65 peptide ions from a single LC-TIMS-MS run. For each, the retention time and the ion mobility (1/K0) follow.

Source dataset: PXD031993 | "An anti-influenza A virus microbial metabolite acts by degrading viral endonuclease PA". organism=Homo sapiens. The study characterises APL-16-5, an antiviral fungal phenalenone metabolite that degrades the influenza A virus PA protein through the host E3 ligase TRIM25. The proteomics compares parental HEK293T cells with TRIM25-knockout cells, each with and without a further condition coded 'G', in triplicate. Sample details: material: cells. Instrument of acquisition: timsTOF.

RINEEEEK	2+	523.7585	6.3	0.881
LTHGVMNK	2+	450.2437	13.0	0.838
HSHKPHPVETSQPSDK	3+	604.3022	6.1	0.865
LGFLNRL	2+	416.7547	51.5	0.794
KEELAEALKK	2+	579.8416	11.0	0.918
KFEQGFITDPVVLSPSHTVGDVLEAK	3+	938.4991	66.6	1.128
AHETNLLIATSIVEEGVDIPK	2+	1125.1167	73.7	1.336
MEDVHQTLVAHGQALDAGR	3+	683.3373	27.6	0.938
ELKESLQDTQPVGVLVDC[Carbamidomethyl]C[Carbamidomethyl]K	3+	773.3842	47.0	0.966
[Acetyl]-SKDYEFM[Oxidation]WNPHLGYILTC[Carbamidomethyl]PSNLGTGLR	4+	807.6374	71.9	0.935
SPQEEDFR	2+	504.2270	11.3	0.842
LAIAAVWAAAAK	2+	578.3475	65.7	0.946
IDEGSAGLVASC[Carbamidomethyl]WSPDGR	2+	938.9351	49.1	1.110
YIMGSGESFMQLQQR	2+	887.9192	54.8	1.105
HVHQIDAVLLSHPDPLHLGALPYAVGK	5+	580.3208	63.4	0.960
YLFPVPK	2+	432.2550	50.4	0.803
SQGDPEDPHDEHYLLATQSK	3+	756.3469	23.4	0.905
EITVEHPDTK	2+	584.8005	10.5	0.911
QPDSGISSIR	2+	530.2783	17.5	0.882
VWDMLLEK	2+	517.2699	57.6	0.850
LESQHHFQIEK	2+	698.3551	11.2	0.989
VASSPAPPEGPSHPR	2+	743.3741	9.4	0.999
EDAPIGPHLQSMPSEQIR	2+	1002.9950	40.3	1.149
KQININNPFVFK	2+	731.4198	49.8	1.028
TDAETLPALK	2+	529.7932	32.3	0.867
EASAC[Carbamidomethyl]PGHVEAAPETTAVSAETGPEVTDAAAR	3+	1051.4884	34.3	1.062
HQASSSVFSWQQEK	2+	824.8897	29.6	1.059
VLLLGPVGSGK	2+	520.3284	43.5	0.861
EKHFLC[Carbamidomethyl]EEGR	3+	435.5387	8.7	0.769
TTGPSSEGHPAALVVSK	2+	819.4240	18.7	1.064
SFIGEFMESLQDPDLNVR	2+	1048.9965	87.0	1.207
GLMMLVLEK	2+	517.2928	66.4	0.867
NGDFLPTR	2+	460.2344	27.0	0.805
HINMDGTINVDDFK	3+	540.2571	45.0	0.864
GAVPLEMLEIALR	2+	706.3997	86.8	0.988
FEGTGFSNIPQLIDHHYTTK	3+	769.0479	54.6	0.937
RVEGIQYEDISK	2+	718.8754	23.5	0.992
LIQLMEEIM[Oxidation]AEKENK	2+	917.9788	52.6	1.174
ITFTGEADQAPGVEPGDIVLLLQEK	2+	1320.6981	84.5	1.326
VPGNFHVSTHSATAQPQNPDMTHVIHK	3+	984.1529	26.1	1.088
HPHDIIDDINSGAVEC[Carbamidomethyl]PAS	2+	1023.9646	43.6	1.169
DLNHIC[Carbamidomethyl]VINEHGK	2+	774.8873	23.5	1.024
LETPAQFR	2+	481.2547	27.2	0.826
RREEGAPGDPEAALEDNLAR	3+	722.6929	34.3	0.910
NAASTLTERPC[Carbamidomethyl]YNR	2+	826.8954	16.2	1.092
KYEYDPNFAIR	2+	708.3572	35.8	1.003
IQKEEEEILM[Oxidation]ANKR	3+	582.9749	17.4	0.874
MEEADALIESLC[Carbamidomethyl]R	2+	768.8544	64.1	1.033
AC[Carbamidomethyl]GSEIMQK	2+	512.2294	10.3	0.847
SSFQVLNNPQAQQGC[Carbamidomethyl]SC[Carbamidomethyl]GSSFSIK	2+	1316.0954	49.6	1.327
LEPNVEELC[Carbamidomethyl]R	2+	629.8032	33.9	0.920
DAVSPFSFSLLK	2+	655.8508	79.8	0.951
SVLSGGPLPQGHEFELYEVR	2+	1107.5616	60.2	1.266
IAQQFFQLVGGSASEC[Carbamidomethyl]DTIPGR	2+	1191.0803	69.7	1.279
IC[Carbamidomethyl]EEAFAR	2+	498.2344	20.6	0.853
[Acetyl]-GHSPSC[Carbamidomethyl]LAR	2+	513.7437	8.2	0.878
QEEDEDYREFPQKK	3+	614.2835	12.4	0.860
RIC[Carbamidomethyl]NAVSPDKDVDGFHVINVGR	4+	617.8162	38.4	0.906
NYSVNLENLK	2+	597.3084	40.3	0.947
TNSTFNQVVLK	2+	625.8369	36.6	0.935
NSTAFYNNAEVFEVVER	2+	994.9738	64.5	1.194
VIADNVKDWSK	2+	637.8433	24.4	0.984
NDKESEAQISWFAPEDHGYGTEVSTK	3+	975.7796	47.3	1.042
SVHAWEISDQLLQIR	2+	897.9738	65.7	1.127
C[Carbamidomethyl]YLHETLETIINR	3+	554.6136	51.8	0.830